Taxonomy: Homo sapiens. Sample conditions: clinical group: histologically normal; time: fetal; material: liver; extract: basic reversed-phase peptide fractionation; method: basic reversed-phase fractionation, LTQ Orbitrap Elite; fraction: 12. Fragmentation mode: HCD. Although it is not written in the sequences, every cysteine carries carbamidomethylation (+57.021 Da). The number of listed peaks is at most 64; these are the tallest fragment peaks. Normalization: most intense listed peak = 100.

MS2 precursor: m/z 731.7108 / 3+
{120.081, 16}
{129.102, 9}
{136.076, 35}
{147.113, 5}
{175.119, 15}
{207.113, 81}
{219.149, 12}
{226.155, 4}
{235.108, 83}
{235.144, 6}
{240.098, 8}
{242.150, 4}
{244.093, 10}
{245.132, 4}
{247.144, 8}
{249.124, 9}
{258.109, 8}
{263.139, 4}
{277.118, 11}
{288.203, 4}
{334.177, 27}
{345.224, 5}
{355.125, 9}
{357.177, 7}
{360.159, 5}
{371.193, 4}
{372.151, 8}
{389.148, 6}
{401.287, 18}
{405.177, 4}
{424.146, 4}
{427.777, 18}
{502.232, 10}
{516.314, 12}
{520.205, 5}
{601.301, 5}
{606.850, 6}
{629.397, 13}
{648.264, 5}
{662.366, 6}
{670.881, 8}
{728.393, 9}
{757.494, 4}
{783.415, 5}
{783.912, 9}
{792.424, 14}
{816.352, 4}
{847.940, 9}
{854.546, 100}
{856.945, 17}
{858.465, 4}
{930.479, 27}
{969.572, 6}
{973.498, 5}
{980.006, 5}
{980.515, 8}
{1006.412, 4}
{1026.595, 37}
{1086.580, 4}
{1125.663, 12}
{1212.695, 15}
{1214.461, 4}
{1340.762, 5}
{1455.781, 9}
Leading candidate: (carb)-YVFERDQSVGDPKIDLIR
Match confidence: highly likely, 90%
Monoisotopic mass: 2192.1226 Da
Intensity explained: 48%
Backbone bonds with an ion: 13 of 17
Source protein: Lysosome membrane protein 2 (SCARB2, Q14108)
Location: 117-134
Neutral mass: 2192.111 Da
Assignments: y1 +R 175.119; y2 +I 288.203; y3 +L 401.287; y4 +D 516.314; y5 +I 629.397; y6 +K 757.494; y7 +P 854.546; y7^2+ 427.777; y8 +D 969.572; y9 +G 1026.595; y10 +V 1125.663; y11 +S 1212.695; y11^2+ 606.850; y12 +Q 1340.762; y12^2+ 670.881; y13 +D 1455.781; y13^2+ 728.393; y12-NH3^2+ 662.366; int(VF-CO) 219.149; int(PK) 226.155; int(DQ) 244.093; int(VF) 247.144; int(FE-CO) 249.124; int(FE) 277.118; Imm-F 120.081; Imm-Y 136.076